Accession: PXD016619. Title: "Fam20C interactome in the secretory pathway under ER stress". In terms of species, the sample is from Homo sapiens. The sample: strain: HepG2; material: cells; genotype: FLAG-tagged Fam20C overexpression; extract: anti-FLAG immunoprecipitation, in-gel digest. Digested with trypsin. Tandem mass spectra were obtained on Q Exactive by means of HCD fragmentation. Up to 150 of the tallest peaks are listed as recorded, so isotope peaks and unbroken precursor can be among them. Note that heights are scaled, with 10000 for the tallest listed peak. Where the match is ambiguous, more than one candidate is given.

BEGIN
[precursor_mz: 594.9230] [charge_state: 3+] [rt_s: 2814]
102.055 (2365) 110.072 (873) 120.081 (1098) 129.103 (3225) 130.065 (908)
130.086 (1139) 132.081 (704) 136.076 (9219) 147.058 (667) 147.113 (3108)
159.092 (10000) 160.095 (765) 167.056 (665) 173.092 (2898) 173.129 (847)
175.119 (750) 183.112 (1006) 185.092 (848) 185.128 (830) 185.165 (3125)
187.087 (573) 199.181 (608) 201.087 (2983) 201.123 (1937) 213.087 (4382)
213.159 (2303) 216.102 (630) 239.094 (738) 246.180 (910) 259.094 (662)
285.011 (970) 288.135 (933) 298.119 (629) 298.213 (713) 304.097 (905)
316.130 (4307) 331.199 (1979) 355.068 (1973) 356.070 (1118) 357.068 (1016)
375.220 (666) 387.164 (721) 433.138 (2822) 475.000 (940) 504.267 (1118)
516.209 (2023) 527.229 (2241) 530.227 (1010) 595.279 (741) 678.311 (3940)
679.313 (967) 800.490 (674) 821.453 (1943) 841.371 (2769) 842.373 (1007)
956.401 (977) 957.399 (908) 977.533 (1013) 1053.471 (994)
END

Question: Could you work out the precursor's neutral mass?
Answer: It comes to 1781.747 Da, via (m/z − 1.00728) × 3.

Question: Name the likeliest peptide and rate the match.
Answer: AEWEVDPDYC(pam)EEVK
Confidence: 0.90

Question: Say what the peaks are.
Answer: 159.092 immonium W, 136.076 immonium Y, 213.087 internal-DP, 316.130 internal-EW, 678.311 y5, 129.103 y1-H2O, 147.113 y1, 201.087 b2, 173.092 a2, 433.138 internal-C(pam)EE, 841.371 y6, 102.055 immonium E, 527.229 y8 2+, 516.209 b4, 130.086 y1-NH3, 504.267 y4, 530.227 internal-WEVD, 842.373 y6 13C, 1053.471 y8, 956.401 y7, 679.313 y5 13C, 288.135 internal-EW-CO, 246.180 y2, 957.399 y7 13C, 304.097 internal-C(pam)E, 185.092 internal-DP-CO, 160.095 immonium W 13C, 387.164 b3, 375.220 y3, 259.094 internal-EE, 298.119 internal-EW-H2O

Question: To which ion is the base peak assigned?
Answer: The ion at m/z 159.092 is immonium W, corresponding to the immonium ion of tryptophan.

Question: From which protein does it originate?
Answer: Extracellular serine/threonine protein kinase FAM20C (FAM20C, Q8IXL6), residues 417 to 430.